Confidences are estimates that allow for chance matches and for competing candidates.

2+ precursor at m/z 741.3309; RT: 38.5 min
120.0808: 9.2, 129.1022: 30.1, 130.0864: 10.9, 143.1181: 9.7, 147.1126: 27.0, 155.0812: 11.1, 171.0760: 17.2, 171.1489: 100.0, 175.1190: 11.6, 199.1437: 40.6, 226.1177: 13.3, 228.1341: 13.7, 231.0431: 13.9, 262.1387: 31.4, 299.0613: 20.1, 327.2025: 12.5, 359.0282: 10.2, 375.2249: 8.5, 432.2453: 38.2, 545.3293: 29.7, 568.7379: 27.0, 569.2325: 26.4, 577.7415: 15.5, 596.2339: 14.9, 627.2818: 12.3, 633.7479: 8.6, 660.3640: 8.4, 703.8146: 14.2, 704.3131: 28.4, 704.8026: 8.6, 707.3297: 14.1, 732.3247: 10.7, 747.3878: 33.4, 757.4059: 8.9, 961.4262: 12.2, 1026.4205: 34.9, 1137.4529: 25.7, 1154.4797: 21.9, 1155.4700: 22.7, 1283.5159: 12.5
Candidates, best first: {"VVQC(gsh)SDLGLDK": "probable"}
Intensity explained: 59% | Cleavages seen: 8 of 10 | Protein: Decorin (DCN, P07585) | Order not fixed by the main ion series: S5-D6
Ion assignments: y1-H2O (129.10); y1-NH3 (130.09); y1 (147.11); a2 (171.15); b2 (199.14); internal VQ (228.13); y2 (262.14); b3 (327.20); y3 (375.22); y4 (432.25); y5 (545.33); y8-H2O(2+) (569.23); y9-NH3(2+) (633.75); prec-H2O(2+) (732.32); y7 (747.39); y8-H2O (1137.45); y8 (1155.47); y9 (1283.52)

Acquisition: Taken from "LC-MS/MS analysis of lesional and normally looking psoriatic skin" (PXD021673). Sample: Homo sapiens. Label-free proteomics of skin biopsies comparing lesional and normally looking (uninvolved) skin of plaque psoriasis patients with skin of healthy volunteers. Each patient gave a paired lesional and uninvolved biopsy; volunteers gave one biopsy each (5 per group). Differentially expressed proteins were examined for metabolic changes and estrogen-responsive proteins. Experimental condition: material: healthy skin; clinical group: healthy volunteer. Peptides were produced with trypsin as the protease. Spectra were acquired by HCD fragmentation; the instrument was Q Exactive.